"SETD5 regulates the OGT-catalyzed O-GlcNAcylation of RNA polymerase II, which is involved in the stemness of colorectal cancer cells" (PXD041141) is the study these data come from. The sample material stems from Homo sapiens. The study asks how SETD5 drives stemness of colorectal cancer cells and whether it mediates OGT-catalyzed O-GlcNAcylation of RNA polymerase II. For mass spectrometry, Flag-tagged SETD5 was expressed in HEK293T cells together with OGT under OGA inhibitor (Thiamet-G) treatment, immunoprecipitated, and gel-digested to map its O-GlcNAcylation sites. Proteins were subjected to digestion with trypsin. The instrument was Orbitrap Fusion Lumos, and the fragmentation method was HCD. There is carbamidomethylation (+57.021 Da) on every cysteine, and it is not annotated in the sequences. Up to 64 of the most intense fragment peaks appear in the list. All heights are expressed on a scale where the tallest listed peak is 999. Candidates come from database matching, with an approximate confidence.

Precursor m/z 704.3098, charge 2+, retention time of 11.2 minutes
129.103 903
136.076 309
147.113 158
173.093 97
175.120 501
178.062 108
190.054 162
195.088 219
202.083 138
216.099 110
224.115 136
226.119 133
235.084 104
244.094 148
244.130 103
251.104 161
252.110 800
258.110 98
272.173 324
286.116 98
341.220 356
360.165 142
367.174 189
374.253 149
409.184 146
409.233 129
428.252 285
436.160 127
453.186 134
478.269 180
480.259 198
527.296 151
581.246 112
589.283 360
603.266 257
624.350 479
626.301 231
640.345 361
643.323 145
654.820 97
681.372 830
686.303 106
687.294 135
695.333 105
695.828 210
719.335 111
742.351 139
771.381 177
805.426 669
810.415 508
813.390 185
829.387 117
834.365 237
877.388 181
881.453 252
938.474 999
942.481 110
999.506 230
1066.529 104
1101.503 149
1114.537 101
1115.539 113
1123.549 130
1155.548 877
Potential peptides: {"TQHLYQSNENSS": "75%", "something unlisted": "25%"}
Neutral mass: 1406.605 Da
Annotated peaks: 367.174 b3, 480.259 b4, 643.323 b5, 771.381 b6, 1101.503 b9, 581.246 y10-NH3²⁺, 626.301 b5-NH3, 136.076 Imm-Y